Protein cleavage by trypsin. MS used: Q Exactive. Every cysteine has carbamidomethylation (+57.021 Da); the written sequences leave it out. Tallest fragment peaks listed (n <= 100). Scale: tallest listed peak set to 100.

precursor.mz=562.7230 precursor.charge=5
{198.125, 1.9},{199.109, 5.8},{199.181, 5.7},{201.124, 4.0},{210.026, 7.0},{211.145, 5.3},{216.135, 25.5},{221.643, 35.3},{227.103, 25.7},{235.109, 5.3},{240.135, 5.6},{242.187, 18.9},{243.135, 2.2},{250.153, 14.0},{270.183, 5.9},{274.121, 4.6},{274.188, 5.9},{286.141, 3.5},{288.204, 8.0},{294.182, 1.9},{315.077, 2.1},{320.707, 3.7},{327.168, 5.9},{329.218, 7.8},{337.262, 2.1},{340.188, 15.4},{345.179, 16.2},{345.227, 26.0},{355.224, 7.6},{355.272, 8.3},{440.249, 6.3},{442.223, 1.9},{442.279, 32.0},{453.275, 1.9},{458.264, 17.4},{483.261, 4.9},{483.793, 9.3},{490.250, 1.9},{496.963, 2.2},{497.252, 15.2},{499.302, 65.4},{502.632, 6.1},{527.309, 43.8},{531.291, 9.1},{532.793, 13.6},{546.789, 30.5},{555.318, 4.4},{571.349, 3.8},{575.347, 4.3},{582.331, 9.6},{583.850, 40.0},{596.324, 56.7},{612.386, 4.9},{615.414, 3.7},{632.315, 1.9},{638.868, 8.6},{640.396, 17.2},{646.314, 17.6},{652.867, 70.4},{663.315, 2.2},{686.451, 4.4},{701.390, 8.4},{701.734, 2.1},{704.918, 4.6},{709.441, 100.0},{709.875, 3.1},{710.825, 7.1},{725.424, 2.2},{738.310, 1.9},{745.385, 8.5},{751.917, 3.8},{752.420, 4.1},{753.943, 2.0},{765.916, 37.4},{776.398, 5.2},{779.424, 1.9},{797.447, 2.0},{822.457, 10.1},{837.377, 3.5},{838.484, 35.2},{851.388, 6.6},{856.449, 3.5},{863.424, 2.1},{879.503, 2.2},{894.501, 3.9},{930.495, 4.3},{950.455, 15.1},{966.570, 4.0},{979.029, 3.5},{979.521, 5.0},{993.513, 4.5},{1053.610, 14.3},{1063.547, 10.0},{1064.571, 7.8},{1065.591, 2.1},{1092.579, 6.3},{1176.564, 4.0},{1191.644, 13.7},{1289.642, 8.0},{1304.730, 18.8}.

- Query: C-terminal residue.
  R (arginine).

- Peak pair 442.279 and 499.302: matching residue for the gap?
  The spacing comes out at 57.023. That corresponds to glycine (G), residue mass 57.021.

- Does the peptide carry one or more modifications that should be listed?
  No, there is none to report.

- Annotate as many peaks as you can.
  {"y2": 274.188, "y3": 345.227, "y4": 442.279, "y4^2+": 221.643, "y5": 499.302, "y5^2+": 250.153, "y6": 612.386, "y7": 709.441, "y7^2+": 355.224, "y8": 838.484, "y9": 966.570, "y9^2+": 483.793, "y10": 1053.610, "y10^2+": 527.309, "y11^2+": 583.850, "y12^2+": 640.396, "y13^2+": 704.918, "y14^3+": 502.632, "b2": 242.187, "b3": 355.272, "b8": 856.449, "b9": 993.513, "b9^2+": 497.252, "b10": 1092.579, "b10^2+": 546.789, "b11": 1191.644, "b11^2+": 596.324, "b12": 1304.730, "b12^2+": 652.867, "b13^2+": 701.390, "b14^2+": 765.916, "b15^2+": 822.457, "b3-H2O": 337.262, "internal SK-H2O": 198.125, "internal PE-CO": 199.109, "internal LS": 201.124, "internal LP": 211.145, "internal SK": 216.135, "internal PE": 227.103, "internal EI": 243.135, "internal SKE-H2O": 327.168, "internal KLS": 329.218, "internal LPE": 340.188, "internal SKE": 345.179, "internal LPEI": 453.275, "internal ISKE": 458.264, "internal PDDHVV": 663.315}

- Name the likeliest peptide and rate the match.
  LKLSSPDDHVVLPEIISKEPLGPAVR
Confidence: 99%
Could also be: -

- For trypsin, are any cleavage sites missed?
  2 left uncut: after K2 and K18.

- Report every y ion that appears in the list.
  y2, y3, y4, y5, y6, y7, y8, y9, y10, y11, y12, y13 and y14.

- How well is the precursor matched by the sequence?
  m/z (calc) = 562.7223; error = +1.3 ppm.

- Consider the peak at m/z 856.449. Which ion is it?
  The peak at m/z 856.449 belongs to b8, i.e. the first 8 residues (LKLSSPDD), charge 1+.